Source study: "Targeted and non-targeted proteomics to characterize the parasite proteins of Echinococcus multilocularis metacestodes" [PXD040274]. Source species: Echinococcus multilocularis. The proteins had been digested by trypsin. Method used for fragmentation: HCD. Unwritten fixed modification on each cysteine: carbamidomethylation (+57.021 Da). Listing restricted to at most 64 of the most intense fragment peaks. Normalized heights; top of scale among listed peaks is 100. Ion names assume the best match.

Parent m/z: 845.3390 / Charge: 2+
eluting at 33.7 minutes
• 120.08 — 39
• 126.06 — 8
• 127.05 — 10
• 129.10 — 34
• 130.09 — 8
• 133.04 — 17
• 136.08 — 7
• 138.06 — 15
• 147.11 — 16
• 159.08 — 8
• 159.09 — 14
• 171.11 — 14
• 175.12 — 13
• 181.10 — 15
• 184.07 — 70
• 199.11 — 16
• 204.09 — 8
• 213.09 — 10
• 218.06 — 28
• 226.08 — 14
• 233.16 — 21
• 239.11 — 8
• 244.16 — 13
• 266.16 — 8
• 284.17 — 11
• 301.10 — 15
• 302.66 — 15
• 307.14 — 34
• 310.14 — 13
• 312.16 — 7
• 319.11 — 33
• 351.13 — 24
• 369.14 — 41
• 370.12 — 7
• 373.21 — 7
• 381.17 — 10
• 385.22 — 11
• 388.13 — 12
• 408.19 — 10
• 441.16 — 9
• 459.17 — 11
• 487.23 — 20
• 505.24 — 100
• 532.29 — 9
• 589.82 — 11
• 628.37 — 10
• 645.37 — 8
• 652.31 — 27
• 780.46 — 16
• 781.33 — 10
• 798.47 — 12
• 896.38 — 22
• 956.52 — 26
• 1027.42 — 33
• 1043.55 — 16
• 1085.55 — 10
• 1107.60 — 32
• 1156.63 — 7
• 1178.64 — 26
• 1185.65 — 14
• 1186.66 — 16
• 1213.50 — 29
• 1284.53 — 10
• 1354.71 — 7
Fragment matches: 120.08 -> imm F; 129.10 -> y1-H2O+; 130.09 -> y1-NH3+; 133.04 -> a1+; 147.11 -> y1+; 159.08 -> internal GT; 159.09 -> imm W; 171.11 -> internal PT-CO; 181.10 -> internal PT-H2O; 199.11 -> internal PT; 218.06 -> b2+; 301.10 -> b3-H2O+; 307.14 -> y2+; 319.11 -> b3+; 388.13 -> b4-H2O+; 408.19 -> y3+; 459.17 -> b5-H2O+; 487.23 -> y4-H2O+; 505.24 -> y4+; 652.31 -> y5+; 896.38 -> y7+; 1027.42 -> y8+; 1213.50 -> y9+; 1284.53 -> y10+
Top hit: CGTSAWMDEFPTCK
ID confidence: 99%
Modifications: only the fixed ones; Molecular formula: C71H104N18O24S3; Calculated monoisotopic mass: 1688.6633 Da; Explained intensity: 49%; Precursor neutral mass: 1688.663 Da; Residues the ladder does not order: C1-G2, D8-E9